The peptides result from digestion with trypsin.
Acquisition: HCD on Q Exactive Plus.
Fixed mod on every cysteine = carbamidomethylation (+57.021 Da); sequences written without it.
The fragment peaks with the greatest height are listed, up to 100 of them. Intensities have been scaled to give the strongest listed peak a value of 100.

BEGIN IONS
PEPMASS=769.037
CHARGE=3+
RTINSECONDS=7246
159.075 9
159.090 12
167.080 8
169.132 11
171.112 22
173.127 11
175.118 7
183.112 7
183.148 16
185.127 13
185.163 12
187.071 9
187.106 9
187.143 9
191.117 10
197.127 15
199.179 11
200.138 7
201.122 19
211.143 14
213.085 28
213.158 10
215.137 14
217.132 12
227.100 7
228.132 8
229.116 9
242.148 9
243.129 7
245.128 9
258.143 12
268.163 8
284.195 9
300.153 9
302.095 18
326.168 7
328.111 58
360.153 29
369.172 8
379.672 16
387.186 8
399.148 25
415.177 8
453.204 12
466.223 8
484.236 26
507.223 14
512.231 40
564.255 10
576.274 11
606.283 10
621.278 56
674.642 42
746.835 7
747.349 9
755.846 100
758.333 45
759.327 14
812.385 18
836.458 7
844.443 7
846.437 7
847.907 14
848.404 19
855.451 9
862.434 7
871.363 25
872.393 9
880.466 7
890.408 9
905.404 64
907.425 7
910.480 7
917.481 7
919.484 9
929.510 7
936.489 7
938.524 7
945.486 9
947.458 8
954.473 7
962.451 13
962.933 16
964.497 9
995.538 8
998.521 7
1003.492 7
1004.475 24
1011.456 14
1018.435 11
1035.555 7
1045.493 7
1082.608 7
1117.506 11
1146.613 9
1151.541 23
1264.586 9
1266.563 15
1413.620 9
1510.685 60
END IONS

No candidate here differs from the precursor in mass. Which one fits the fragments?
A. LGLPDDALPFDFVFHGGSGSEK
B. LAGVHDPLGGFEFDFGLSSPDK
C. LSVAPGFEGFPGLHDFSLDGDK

Answer A: LGLPDDALPFDFVFHGGSGSEK. Matched fragment ions of the b and y series: 19 for A, 4 for B and 2 for C.

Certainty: 0.90
Matched peaks: 171.112 = b2, 258.143 = y2-H2O, 268.163 = int(GLP), 284.195 = b3, 300.153 = int(DAL), 302.095 = int(DDA), 326.168 = int(LPD), 328.111 = int(PDD), 360.153 = int(PFD), 379.672 = y8 2+, 399.148 = int(PDDA), 415.177 = int(DDAL), 453.204 = y9 2+, 507.223 = int(PFDF), 512.231 = int(PDDAL), 564.255 = y6, 576.274 = y11 2+, 621.278 = y7, 674.642 = y19 3+, 746.835 = y14-H2O 2+, 755.846 = y14 2+, 758.333 = y8, 812.385 = y15 2+, 847.907 = y16 2+, 848.404 = y16 2+ 13C, 905.404 = y9, 962.933 = y18 2+, 1004.475 = y10, 1011.456 = y19 2+, 1151.541 = y11, 1266.563 = y12, 1413.620 = y13, 1510.685 = y14